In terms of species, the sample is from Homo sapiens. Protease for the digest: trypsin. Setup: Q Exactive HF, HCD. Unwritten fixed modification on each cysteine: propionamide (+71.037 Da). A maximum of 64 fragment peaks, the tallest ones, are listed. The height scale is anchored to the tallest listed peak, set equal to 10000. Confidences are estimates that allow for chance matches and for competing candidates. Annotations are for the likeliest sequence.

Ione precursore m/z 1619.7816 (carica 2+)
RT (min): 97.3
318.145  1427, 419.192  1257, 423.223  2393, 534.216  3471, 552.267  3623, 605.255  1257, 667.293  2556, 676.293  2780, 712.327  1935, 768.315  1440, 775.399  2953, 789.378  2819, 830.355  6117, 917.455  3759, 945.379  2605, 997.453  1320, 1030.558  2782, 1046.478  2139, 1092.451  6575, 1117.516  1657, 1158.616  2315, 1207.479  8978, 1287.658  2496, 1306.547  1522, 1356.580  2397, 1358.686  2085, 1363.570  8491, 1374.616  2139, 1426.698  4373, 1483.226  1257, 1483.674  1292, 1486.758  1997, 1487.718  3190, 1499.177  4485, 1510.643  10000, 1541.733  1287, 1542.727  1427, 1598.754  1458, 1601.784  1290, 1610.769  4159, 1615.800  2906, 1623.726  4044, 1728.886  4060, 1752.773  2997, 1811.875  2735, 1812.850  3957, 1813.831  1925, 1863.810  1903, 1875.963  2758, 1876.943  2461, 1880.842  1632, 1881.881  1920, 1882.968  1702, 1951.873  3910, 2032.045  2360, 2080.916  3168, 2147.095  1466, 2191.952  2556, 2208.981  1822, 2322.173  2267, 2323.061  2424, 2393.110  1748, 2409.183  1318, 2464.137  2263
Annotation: 423.223 y3 +FEK, 552.267 y4 +E, 667.293 y5 +D, 830.355 y6 +Y, 945.379 y7 +D, 1092.451 y8 +F, 1207.479 y9 +D, 1306.547 y10 +V, 1363.570 y11 +G, 1510.643 y12 +F, 1623.726 y13 +I, 1752.773 y14 +E, 1880.842 y15 +Q, 1951.873 y16 +A, 2080.916 y17 +E, 2208.981 y18 +Q, 2393.110 y20 +AL, 2464.137 y21 +A, 1499.177 y26^2, 775.399 b7, 1030.558 b10 +AAL, 1158.616 b11 +Q, 1287.658 b12 +E, 1358.686 b13 +A, 1486.758 b14 +Q, 1615.800 b15 +E, 1728.886 b16 +I, 1875.963 b17 +F, 2032.045 b19 +GV, 2147.095 b20 +D, 2409.183 b22 +FD, 1863.810 y15-17, 2191.952 y18-17, 1598.754 b15-17, 1610.769 precursor-18^2, 318.145 PGY internal, 419.192 PGYT internal, 605.255 PGYTDA internal
Proposed sequence: KLPGYTDAALQEAQEIFGVDFDYDEFEK - 90%
PTMs: none; Mass error: +14.1 ppm; Cleavages seen: 19 of 27; Protein's organism: Homo sapiens; Order not fixed by the main ion series: K1-L2, P3-D7, A9-L10, F26-K28